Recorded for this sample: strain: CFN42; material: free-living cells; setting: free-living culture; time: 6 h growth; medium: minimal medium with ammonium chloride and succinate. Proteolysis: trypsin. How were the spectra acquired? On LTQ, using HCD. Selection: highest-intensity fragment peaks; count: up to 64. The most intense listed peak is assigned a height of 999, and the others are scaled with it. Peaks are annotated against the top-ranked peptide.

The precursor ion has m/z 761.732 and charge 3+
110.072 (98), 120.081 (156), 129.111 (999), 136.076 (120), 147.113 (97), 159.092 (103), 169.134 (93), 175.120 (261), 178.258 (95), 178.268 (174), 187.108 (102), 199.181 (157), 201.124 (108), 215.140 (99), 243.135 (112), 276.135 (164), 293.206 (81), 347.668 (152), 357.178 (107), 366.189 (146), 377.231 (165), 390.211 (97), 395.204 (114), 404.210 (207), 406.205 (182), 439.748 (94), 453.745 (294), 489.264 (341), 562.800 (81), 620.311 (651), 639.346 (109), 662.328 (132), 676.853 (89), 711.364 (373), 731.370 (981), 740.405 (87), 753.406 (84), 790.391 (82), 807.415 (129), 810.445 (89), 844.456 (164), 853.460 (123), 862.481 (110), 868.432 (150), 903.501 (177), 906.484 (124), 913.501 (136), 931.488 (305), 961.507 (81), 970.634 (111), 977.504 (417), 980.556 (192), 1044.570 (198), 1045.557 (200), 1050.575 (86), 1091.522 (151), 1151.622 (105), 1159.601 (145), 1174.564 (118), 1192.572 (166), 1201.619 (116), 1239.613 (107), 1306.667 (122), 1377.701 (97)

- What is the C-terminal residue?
  R (arginine).

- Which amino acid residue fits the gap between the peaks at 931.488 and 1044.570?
  gap=113.082; residue=leucine or isoleucine (L/I); residue mass=113.084

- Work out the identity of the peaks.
  y1 +R at 175.120, y4 +GSS at 406.205, y7 +PLD at 731.370, y7++ at 366.189, y8 +L at 844.456, y9 +S at 931.488, y10 +L at 1044.570, y11 +D at 1159.601, y12 +F at 1306.667, y13 +A at 1377.701, b6++ at 347.668, b7 +I at 807.415, b7++ at 404.210, b8 +V at 906.484, b8++ at 453.745, b9++ +A at 489.264, b10++ +F at 562.800, b11 +D at 1239.613, b11++ at 620.311, b12++ +L at 676.853, b7-NH3 at 790.391, b7-H2O++ at 395.204, b13-H2O++ at 711.364, internal SI at 201.124, imm. H at 110.072, imm. F at 120.081

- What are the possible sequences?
  RPSEHSIVAFDLSLPLDGSSR (99%)

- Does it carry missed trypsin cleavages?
  It has none.

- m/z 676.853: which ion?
  The peak at m/z 676.853 comes from b12++, that is, the first 12 residues (RPSEHSIVAFDL), charge 2+.

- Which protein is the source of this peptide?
  Glycosyl/methyltransferase hybrid protein (RHE_CH00755, Q2KC67), residues 405 to 425.

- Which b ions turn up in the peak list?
  b6, b7, b8, b9, b10, b11 and b12.